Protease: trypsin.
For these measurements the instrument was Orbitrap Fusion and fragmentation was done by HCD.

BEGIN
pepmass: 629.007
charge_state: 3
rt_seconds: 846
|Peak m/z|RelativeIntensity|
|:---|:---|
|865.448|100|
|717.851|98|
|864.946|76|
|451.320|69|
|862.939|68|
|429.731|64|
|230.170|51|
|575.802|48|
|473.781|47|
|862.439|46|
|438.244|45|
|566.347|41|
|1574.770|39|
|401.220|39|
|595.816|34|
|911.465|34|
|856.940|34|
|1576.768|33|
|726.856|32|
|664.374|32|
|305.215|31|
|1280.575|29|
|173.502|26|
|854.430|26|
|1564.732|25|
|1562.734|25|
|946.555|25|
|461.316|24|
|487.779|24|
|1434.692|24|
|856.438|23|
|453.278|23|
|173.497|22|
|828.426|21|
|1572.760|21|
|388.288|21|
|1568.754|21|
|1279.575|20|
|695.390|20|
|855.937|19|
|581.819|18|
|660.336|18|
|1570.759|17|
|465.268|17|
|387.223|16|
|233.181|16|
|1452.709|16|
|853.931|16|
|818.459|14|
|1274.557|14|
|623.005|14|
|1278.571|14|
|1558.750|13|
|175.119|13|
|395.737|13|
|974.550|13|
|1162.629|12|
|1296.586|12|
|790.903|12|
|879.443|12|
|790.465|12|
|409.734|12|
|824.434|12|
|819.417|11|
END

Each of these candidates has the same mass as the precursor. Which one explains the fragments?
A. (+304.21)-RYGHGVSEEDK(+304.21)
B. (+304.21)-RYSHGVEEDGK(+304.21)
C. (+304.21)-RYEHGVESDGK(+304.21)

The answer is A, (+304.21)-RYGHGVSEEDK(+304.21). The counts of b and y ions that match are 15 for A, 4 for B and 4 for C.

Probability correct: 99%
Fragment matches:
- 305.215: intact tag
- 401.220: b(4)-17^2
- 409.734: b(4)^2
- 429.731: b(5)-17^2
- 438.244: b(5)^2
- 451.320: y(1)
- 461.316: b(1)
- 487.779: b(6)^2
- 566.347: y(2)
- 595.816: b(8)^2
- 623.005: precursor-18^3
- 660.336: b(9)^2
- 664.374: b(3)-17
- 695.390: y(3)
- 717.851: b(10)^2
- 790.465: a(4)
- 818.459: b(4)
- 824.434: y(4)
- 911.465: y(5)
- 946.555: a(6)
- 974.550: b(6)
- 1434.692: b(10)